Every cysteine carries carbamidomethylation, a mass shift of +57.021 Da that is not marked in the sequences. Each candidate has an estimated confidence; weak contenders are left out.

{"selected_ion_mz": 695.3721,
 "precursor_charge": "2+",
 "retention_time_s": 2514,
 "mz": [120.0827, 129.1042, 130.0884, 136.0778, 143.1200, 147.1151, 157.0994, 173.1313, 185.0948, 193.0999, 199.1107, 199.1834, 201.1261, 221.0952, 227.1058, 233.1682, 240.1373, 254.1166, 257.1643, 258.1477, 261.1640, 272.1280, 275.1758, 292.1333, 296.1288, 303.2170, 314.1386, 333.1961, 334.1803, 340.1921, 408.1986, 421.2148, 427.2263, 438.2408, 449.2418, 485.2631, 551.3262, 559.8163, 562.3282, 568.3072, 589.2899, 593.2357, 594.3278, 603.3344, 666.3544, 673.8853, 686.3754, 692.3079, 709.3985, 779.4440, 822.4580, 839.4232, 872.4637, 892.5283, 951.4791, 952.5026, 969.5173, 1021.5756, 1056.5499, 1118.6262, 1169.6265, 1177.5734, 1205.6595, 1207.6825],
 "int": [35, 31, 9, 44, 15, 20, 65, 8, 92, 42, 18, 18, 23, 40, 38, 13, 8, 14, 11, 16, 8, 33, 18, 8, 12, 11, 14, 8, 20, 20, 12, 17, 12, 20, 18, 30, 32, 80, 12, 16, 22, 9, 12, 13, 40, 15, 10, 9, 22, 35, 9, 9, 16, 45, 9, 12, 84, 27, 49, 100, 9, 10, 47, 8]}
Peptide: SPSPELIDLYQK, probability 0.99
Explained intensity: 62% | From protein: Testis-expressed protein 264 (TEX264, Q9Y6I9) | Location: 106-117 | Order not shown by the fragments: S1-P2
Explained peaks: y1 147.1151, y2 275.1758, y3 438.2408, y4 551.3262, y5 666.3544, y6 779.4440, y7 892.5283, y8 1021.5756, y9 1118.6262, y9(2+) 559.8163, y10 1205.6595, y10(2+) 603.3344, b2 185.0948, b3 272.1280, b8 839.4232, y1-H2O 129.1042, y1-NH3 130.0884, y2-H2O 257.1643, y2-NH3 258.1477, y3-NH3 421.2148, y10-H2O(2+) 594.3278, b3-H2O 254.1166, a2 157.0994, precursor-H2O(2+) 686.3754, int. PE-CO 199.1107, int. PE 227.1058, int. YQ 292.1333, int. SPE-H2O 296.1288, int. SPE 314.1386, int. PEL 340.1921, int. SPEL 427.2263, int. PELID 568.3072, imm Y 136.0778

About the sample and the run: Sample origin: Homo sapiens. The spectra were recorded with HCD fragmentation.